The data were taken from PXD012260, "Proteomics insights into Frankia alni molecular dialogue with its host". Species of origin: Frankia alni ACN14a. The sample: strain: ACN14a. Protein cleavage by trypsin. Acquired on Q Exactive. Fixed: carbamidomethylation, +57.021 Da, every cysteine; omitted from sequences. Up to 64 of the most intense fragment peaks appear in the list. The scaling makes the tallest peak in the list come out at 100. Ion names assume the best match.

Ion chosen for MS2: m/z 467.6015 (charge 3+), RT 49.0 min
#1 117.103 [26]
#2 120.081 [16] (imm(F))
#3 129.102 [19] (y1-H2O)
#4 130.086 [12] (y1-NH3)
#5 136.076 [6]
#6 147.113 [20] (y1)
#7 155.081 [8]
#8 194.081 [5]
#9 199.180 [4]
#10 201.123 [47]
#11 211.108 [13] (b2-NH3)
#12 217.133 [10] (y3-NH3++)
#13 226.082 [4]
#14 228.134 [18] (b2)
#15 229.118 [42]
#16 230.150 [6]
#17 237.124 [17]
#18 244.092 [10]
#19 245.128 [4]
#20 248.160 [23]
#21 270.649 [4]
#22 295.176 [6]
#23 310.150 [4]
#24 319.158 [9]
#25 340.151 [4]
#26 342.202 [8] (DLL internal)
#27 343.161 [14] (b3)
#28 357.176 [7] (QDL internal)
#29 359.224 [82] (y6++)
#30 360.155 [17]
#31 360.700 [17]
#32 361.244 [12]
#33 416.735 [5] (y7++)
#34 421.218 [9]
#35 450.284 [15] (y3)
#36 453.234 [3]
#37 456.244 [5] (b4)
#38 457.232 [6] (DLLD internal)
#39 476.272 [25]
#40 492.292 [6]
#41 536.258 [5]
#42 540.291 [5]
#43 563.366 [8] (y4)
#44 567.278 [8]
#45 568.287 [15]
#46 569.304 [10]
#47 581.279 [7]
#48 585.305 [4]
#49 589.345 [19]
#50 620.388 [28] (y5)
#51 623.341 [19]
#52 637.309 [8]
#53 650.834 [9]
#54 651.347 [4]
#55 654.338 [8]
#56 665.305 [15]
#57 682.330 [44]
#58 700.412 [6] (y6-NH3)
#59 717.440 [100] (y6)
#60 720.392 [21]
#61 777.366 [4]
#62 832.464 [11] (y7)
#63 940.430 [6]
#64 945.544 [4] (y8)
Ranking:
* VQDLLDPGIFRK: confident
Formula: C64H105N17O18
Explained intensity: 43%
Bonds covered: 9 of 11
Protein: Adenylosuccinate synthetase (purA, Q0RBA3)
Organism: Frankia alni
Observed mass: 1399.783 Da
Residues whose order the peaks leave open: V1-Q2, F10-R11
Likely interfering peptide: TYRFNPFDLTK (3+), giving y2 248.160, y3 361.244, b3 421.218, y4 476.272, b4 568.287, y5 623.341, b5 682.330, y6 720.392